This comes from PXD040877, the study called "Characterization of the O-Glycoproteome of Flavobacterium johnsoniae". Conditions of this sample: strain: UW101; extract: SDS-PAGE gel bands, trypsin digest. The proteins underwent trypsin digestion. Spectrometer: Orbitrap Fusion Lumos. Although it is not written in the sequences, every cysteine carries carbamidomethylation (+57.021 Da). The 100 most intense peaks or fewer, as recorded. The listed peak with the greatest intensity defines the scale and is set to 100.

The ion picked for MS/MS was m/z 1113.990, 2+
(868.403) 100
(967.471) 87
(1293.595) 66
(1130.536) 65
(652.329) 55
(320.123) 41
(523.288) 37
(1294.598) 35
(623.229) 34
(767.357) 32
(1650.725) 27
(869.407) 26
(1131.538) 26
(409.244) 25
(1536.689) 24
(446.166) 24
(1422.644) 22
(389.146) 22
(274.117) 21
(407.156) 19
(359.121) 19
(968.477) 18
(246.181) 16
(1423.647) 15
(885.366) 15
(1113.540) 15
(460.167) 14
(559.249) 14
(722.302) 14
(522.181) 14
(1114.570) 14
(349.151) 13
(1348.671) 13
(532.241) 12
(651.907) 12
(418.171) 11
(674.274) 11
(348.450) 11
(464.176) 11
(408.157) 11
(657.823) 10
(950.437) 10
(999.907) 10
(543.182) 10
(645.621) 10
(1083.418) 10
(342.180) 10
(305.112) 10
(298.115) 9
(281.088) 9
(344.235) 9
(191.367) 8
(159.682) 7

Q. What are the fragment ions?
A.
| m/z | ion |
|---|---|
| 246.181 | y2 |
| 274.117 | b3-H2O |
| 320.123 | int(FGD) |
| 342.180 | int(LNN) |
| 349.151 | b4 |
| 359.121 | int(DEN) |
| 389.146 | int(NEY-H2O) |
| 407.156 | int(NEY) |
| 408.157 | int(NEY) isotope |
| 409.244 | y3 |
| 446.166 | b5-H2O |
| 460.167 | int(TDEN) |
| 464.176 | b5 |
| 522.181 | int(DENY) |
| 523.288 | y4 |
| 559.249 | b6-H2O |
| 652.329 | y5 |
| 674.274 | b7-NH3 |
| 767.357 | y6 |
| 868.403 | y7 |
| 869.407 | y7 isotope |
| 950.437 | y8-NH3 |
| 967.471 | y8 |
| 968.477 | y8 isotope |
| 1130.536 | y9 |
| 1131.538 | y9 isotope |
| 1293.595 | y10 |
| 1294.598 | y10 isotope |
| 1422.644 | y11 |
| 1423.647 | y11 isotope |
| 1536.689 | y12 |
| 1650.725 | y13 |

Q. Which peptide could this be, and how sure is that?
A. {"GSFGDLNNEYYVTDENYVK": 0.99}

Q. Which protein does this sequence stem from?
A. TonB-dependent receptor (Fjoh_4785, A5FAJ0), residues 448 to 466.